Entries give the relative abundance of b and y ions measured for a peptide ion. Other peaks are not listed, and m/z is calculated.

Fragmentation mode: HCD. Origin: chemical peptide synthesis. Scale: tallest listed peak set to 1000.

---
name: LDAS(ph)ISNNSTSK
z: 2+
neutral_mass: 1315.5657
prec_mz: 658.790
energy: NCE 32
peak_mz: [147.113, 229.118, 234.145, 300.155, 335.193, 369.175, 422.225, 536.267, 650.310, 737.342, 850.427, 1017.425, 1088.462]
h: [100, 420, 120, 50, 100, 370, 80, 110, 230, 1000, 160, 70, 50]
ion: ["y(1)", "b(2)", "y(2)", "b(3)", "y(3)", "y(7)++", "y(4)", "y(5)", "y(6)", "y(7)", "y(8)", "y(9)", "y(10)"]

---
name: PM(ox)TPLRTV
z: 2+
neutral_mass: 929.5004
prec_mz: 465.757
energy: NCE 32
peak_mz: [118.086, 219.134, 245.095, 293.190, 343.713, 346.143, 356.694, 375.235, 407.218, 488.319, 585.372, 686.420, 833.455]
h: [160, 30, 550, 90, 20, 140, 40, 60, 40, 80, 950, 1000, 420]
ion: ["y(1)", "y(2)", "b(2)", "y(5)++", "y(6)++", "b(3)", "b(6)++", "y(3)", "b(7)++", "y(4)", "y(5)", "y(6)", "y(7)"]

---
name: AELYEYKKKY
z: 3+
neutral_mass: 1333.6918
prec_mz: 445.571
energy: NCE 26
peak_mz: [182.081, 201.087, 310.176, 314.171, 365.218, 429.740, 438.271, 511.271, 566.366, 567.813, 632.335, 729.429, 858.472, 1021.535]
h: [130, 468, 91, 39, 65, 78, 104, 428, 91, 1000, 273, 195, 260, 143]
ion: ["y(1)", "b(2)", "y(2)", "b(3)", "y(5)++", "y(6)++", "y(3)", "y(7)++", "y(4)", "y(8)++", "y(9)++", "y(5)", "y(6)", "y(7)"]

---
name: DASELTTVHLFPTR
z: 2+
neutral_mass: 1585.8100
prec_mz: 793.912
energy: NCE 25
peak_mz: [175.119, 187.071, 274.103, 276.167, 373.219, 403.146, 485.777, 516.230, 520.288, 536.301, 592.843, 617.278, 633.372, 657.364, 700.880, 718.325, 736.399, 770.431, 817.394, 869.499, 954.453, 970.547, 1067.537, 1071.595, 1184.679, 1214.605, 1313.721, 1400.753, 1412.706]
h: [60, 60, 70, 10, 630, 240, 40, 150, 550, 140, 270, 110, 300, 150, 350, 50, 190, 1000, 70, 290, 240, 430, 370, 660, 200, 370, 60, 30, 30]
ion: ["y(1)", "b(2)", "b(3)", "y(2)", "y(3)", "b(4)", "y(8)++", "b(5)", "y(4)", "y(9)++", "y(10)++", "b(6)", "y(5)", "y(11)++", "y(12)++", "b(7)", "y(13)++", "y(6)", "b(8)", "y(7)", "b(9)", "y(8)", "b(10)", "y(9)", "y(10)", "b(11)", "y(11)", "y(12)", "b(13)"]